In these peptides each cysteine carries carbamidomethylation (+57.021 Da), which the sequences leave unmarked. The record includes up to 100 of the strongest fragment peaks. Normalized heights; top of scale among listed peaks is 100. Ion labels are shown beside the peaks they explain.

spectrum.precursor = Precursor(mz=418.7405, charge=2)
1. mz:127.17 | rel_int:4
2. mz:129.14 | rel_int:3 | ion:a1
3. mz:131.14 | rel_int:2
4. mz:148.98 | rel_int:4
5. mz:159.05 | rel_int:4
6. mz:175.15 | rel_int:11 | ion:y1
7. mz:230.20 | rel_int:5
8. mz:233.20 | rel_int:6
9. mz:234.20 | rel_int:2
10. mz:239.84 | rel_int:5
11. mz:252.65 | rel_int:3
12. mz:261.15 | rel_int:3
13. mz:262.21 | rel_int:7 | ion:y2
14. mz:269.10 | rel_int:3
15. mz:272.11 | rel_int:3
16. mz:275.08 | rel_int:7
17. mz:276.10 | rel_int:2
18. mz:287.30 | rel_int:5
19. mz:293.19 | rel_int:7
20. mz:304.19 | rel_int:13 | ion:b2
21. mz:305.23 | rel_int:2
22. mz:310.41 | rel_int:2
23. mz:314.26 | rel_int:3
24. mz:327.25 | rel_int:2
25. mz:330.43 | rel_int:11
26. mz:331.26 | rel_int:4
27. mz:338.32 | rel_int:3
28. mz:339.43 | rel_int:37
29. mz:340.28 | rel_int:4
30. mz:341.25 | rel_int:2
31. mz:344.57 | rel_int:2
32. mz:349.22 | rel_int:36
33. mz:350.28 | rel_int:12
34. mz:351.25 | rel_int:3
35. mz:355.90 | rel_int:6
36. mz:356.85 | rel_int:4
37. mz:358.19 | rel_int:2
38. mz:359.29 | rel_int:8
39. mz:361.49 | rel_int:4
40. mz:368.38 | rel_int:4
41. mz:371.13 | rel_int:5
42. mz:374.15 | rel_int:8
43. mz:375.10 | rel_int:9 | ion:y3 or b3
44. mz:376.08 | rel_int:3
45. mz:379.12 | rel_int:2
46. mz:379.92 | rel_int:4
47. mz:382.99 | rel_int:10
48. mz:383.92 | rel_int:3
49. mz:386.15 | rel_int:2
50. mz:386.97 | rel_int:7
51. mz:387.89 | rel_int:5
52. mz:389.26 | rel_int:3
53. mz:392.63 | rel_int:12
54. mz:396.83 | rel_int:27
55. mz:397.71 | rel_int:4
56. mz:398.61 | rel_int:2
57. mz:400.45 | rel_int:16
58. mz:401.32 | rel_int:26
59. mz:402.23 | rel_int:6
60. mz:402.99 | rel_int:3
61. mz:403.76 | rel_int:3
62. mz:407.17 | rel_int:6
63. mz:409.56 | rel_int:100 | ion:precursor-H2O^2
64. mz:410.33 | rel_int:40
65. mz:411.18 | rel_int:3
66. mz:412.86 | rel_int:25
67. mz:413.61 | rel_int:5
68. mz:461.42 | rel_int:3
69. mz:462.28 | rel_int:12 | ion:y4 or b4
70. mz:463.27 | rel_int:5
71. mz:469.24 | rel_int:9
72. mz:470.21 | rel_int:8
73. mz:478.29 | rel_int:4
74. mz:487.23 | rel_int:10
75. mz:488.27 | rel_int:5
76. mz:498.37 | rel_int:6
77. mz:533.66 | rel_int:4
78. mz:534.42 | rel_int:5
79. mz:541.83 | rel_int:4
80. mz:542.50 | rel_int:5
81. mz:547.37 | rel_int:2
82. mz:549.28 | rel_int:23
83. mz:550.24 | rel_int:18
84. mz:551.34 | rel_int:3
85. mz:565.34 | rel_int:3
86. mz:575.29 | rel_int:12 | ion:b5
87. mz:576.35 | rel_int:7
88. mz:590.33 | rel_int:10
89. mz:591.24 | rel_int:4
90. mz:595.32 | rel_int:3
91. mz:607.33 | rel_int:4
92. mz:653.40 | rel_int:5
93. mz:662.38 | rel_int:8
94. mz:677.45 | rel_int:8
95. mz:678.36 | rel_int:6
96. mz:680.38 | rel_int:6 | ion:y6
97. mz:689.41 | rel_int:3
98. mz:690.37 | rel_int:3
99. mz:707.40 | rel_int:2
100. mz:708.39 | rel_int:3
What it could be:
1. RFASLSR | probable, 95%
Mods: none
Theoretical neutral mass: 835.4664 Da
Cleavages seen: 4 of 6
Observed mass: 835.466 Da
Stretches of unproven order: A3-L5

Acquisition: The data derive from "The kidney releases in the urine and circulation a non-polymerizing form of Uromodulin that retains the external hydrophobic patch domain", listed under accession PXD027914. The material is from Homo sapiens. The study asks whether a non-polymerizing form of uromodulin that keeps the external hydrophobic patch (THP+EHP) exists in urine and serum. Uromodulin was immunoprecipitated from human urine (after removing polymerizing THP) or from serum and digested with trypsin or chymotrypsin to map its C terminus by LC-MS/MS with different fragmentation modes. Experimental condition: method: Orbitrap Fusion Lumos, trypsin digest, CID. Digested with trypsin. MS/MS fragmentation: CID. Fragments were measured at unit resolution, so match them within 0.5 m/z.